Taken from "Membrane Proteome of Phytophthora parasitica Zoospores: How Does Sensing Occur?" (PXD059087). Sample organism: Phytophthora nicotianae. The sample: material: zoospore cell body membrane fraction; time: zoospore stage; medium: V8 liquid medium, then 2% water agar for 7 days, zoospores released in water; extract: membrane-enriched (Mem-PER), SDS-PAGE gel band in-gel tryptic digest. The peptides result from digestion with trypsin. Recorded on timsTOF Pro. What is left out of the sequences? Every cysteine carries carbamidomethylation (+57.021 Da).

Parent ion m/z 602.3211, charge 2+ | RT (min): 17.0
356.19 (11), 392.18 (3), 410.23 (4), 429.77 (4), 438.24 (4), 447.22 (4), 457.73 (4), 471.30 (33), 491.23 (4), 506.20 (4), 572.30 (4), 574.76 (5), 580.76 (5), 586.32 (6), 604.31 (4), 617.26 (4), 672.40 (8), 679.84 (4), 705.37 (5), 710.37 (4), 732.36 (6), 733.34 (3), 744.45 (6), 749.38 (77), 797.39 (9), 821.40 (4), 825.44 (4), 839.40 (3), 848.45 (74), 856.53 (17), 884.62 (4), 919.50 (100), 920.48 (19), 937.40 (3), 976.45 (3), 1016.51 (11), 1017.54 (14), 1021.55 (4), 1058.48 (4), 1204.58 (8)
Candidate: ANVAVYDPQVK
Est. probability: 0.99
Modifications: none
Formula: C54H86N14O17
Monoisotopic mass: 1202.6295 Da
Mass error: -1.6 ppm
Matched intensity: 63%
Bonds covered: 5 of 10
Marked peaks:
  356.19 b4
  438.24 b5-17
  471.30 y4
  586.32 y5
  732.36 y6-17
  733.34 b7
  749.38 y6
  848.45 y7
  919.50 y8